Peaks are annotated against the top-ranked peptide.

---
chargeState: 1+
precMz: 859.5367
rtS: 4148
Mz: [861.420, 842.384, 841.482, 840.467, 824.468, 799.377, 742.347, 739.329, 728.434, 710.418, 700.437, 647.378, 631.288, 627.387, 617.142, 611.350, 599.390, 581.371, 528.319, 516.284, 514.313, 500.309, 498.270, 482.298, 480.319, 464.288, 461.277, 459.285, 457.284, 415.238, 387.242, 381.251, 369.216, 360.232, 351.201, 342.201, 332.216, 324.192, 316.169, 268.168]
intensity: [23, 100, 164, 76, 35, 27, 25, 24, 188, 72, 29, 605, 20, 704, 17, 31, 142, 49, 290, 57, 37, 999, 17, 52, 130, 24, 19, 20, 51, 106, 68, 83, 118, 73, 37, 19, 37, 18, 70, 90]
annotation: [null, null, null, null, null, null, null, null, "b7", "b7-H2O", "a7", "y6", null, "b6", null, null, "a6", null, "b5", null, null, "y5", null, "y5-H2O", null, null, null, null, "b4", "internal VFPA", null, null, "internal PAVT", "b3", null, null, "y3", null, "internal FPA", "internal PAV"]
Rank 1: LVFPAVTI
Certainty: 90%
Other candidates: LVFPAVTL (confidence 10%)
The I/L forms fit the peaks equally well.
Elemental formula: C43H70N8O10; Precursor error: +9.2 ppm; Backbone bonds with an ion: 6 of 7; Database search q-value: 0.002

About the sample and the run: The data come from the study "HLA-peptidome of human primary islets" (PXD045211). In terms of species, the sample is from Homo sapiens. Recorded for this sample: material: pancreatic islets; clinical group: non-diabetic donor; treatment: none (untreated); extract: HLA class I-bound peptides (W6/32 immunoprecipitation). Protease treatment was omitted before the peptides were measured. Spectrometer: timsTOF SCP.